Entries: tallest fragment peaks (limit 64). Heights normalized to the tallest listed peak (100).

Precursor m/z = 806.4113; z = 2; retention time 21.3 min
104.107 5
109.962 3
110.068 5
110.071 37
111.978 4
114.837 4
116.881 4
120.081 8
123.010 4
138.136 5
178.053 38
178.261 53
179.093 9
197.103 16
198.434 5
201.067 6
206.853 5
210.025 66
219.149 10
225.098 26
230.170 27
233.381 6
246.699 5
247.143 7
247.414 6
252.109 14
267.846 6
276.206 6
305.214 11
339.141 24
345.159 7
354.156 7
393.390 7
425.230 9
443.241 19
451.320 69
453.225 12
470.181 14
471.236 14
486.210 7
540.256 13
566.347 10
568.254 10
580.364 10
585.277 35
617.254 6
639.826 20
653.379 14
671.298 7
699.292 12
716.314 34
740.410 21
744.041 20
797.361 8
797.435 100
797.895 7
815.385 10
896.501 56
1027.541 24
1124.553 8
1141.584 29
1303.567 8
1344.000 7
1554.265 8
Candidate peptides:
#1 VFSHNMVGSSDK(+304.21), 99%
Precursor error: +2.1 ppm
Backbone bonds with an ion: 10 of 11
From protein: Myosin-binding protein C, cardiac-type (Mybpc3, O70468)
Organism: Mus musculus
Fragment annotation:
104.107 5 ?
109.962 3 ?
110.068 5 ?
110.071 37 imm. H
111.978 4 ?
114.837 4 ?
116.881 4 ?
120.081 8 imm. F
123.010 4 ?
138.136 5 ?
178.053 38 ?
178.261 53 ?
179.093 9 ?
197.103 16 internal-SH-CO
198.434 5 ?
201.067 6 ?
206.853 5 ?
210.025 66 ?
219.149 10 a_2
225.098 26 internal-SH
230.170 27 ?
233.381 6 ?
246.699 5 ?
247.143 7 b_2
247.414 6 ?
252.109 14 internal-HN
267.846 6 ?
276.206 6 ?
305.214 11 cleaved tag
339.141 24 internal-SHN
345.159 7 internal-NMV
354.156 7 ?
393.390 7 ?
425.230 9 ?
443.241 19 a_4
451.320 69 y_1
453.225 12 b_4-H2O
470.181 14 internal-SHNM
471.236 14 b_4
486.210 7 internal-FSHN
540.256 13 ?
566.347 10 y_2
568.254 10 b_5-NH3
580.364 10 ?
585.277 35 b_5
617.254 6 ?
639.826 20 y_9++
653.379 14 y_3
671.298 7 ?
699.292 12 b_6-NH3
716.314 34 b_6
740.410 21 y_4
744.041 20 ?
797.361 8 ?
797.435 100 y_5
797.895 7 precursor-NH3++
815.385 10 b_7
896.501 56 y_6
1027.541 24 y_7
1124.553 8 y_8-NH3
1141.584 29 y_8
1303.567 8 ?
1344.000 7 ?
1554.265 8 ?

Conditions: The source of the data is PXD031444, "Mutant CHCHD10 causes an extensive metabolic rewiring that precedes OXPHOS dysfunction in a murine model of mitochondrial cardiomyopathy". The origin of the sample is Mus musculus. Sample details: material: heart. Proteolysis was carried out with trypsin. Tandem mass spectra were obtained on Orbitrap Fusion Lumos by means of HCD fragmentation.